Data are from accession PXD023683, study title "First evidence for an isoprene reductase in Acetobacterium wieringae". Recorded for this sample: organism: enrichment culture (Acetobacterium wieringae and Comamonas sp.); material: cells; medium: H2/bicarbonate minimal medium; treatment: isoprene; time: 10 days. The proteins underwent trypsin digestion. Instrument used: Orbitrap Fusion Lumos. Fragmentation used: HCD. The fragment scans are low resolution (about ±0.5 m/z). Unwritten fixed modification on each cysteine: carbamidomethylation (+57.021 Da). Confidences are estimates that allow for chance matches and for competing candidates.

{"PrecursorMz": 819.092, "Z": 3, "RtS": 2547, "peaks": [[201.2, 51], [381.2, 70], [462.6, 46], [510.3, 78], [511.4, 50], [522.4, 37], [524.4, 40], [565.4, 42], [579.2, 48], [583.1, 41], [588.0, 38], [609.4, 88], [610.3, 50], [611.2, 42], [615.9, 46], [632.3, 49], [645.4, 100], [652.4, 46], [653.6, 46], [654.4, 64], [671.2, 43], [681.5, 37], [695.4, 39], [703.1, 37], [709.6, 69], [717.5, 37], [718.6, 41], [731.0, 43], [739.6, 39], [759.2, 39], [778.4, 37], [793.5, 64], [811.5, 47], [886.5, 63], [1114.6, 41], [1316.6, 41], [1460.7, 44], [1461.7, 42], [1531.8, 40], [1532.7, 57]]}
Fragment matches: b2 at 201.2; y3 at 381.2; y4 at 510.3; y5 at 609.4; b14^2+ at 671.2; y13^2+ at 731.0; b8-H2O at 793.5; b8 at 811.5; y7 at 886.5; y9 at 1114.6; y11 at 1316.6; y13 at 1460.7; y13 isotope at 1461.7; y14 at 1531.8
Likeliest peptide: ISVTPISLIAGSSDDLNYVEYAK
P(correct): 99%
Competing matches: none
PTMs: none; Formula: C110H175N25O38; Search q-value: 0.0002; Neutral mass: 2454.254 Da